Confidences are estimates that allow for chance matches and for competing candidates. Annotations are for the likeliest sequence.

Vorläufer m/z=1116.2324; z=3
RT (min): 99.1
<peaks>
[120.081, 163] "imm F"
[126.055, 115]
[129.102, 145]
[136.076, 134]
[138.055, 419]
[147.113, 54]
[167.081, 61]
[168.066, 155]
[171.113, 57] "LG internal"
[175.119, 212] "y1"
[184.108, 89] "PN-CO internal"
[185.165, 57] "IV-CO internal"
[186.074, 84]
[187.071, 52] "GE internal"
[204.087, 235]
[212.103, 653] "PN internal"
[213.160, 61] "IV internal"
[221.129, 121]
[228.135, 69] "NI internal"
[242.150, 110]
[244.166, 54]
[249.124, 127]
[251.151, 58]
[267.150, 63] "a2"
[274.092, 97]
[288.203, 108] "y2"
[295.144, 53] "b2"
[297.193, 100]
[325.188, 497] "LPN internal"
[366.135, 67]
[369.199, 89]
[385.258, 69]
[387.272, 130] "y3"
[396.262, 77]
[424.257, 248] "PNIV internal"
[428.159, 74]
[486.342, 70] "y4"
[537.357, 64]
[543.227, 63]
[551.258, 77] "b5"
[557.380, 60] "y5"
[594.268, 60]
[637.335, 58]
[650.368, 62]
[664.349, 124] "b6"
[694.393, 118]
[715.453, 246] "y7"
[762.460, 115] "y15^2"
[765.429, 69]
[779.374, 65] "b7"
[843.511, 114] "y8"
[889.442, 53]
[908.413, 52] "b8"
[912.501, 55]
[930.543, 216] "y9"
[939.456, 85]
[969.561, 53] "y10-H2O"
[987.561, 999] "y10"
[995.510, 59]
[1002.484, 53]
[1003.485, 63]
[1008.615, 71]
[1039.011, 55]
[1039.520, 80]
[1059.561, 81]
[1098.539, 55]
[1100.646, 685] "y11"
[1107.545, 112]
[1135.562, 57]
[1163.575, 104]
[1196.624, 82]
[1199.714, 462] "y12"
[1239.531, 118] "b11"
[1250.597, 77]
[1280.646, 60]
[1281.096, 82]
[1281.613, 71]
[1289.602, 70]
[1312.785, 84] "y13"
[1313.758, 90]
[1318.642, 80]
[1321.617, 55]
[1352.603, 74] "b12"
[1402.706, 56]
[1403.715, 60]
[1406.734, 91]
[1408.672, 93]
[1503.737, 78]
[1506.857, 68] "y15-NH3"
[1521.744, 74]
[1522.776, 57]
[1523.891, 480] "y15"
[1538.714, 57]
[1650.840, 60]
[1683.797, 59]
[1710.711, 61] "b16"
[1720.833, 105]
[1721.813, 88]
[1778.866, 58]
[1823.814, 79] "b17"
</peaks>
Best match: FFGQAIDEDTDLGEDGLPNIVIGSQGTAVVLR [near certain, 99%]
Molecular formula: C147H232N38O51 | Calculated mass: 3345.6729 Da | Error: +0.7 ppm | Intensity explained: 55% | Backbone bonds with an ion: 21 of 31 | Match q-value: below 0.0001 | Neutral mass: 3345.675 Da | Order taken from the database: G3-A5, D9-D11, G13-G16, P18-N19, G26-T27

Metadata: Sample: Dicentrarchus labrax. Sample conditions: material: blood serum. The proteins were cleaved with trypsin. The instrument in this experiment was Orbitrap Exploris 480.